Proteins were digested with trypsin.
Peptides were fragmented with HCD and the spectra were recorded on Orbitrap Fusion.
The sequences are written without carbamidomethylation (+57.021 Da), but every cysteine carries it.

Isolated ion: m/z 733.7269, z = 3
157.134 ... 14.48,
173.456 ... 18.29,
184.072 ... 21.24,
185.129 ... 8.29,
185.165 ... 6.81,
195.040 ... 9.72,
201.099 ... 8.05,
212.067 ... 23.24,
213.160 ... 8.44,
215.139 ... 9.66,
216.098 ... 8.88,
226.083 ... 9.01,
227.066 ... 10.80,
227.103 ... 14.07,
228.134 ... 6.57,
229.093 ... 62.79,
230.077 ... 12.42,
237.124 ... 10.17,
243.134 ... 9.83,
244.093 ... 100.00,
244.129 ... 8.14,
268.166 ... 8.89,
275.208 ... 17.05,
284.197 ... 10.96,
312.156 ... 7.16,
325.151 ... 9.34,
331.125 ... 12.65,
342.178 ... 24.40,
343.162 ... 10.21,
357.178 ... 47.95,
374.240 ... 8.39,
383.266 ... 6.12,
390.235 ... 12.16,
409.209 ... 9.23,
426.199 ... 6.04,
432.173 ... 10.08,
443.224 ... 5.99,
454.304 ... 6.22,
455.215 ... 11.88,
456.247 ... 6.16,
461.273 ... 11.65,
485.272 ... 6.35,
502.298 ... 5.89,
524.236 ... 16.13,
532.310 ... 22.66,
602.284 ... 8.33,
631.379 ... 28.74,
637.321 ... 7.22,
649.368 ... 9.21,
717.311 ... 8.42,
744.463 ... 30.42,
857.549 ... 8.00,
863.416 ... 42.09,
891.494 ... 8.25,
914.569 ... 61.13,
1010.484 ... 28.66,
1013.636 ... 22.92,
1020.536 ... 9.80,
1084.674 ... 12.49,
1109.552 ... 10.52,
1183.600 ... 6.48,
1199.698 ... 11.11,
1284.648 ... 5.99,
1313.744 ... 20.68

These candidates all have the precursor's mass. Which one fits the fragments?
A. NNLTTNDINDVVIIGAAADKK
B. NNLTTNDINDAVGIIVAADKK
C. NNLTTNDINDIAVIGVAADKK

NNLTTNDINDAVGIIVAADKK (B).

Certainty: 0.98
Marked peaks:
275.208	y2
390.235	y3
461.273	y4
532.310	y5
631.379	y6
744.463	y7
857.549	y8
914.569	y9
1013.636	y10
1084.674	y11
1199.698	y12
1313.744	y13
229.093	b2
342.178	b3
443.224	b4
212.067	b2-NH3
325.151	b3-NH3
426.199	b4-NH3
201.099	a2
228.134	int. AVG
284.197	int. GII
331.125	int. TND
343.162	int. NDI
357.178	int. VAAD
383.266	int. VGII
432.173	int. TTND